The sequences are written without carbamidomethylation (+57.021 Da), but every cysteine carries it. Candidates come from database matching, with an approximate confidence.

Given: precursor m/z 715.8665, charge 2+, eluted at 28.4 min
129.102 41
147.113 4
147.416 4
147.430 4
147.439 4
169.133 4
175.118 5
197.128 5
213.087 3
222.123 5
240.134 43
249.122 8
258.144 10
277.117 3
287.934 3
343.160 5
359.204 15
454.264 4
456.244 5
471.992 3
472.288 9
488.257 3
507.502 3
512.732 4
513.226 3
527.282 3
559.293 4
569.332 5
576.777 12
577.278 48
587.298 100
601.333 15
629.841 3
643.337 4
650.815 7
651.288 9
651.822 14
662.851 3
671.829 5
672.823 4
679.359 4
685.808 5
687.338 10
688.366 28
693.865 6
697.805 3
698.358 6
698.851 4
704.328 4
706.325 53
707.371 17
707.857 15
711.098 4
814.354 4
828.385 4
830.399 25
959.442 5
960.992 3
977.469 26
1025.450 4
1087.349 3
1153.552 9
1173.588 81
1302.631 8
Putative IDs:
  KEPVFNDELPSR - 99%
Modifications: none | Molecular formula: C63H99N17O21 | Calculated monoisotopic mass: 1429.7201 Da | Error: -1.2 ppm | Explained intensity: 50% | Neutral mass: 1429.718 Da | Order taken from the database: P3-V4, N6-D7, P10-S11
Fragment matches:
mz,ion
175.118,y1
359.204,y3
472.288,y4
977.469,y8
1173.588,y10
587.298,y10++
1302.631,y11
651.822,y11++
258.144,b2
454.264,b4
601.333,b5
830.399,b7
959.442,b8
240.134,b2-H2O
576.777,b10-NH3++
169.133,int. PV-CO
197.128,int. PV

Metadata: The sample: run type: standard. Precursor fragmentation: HCD. These are synthetic peptides, not a digest.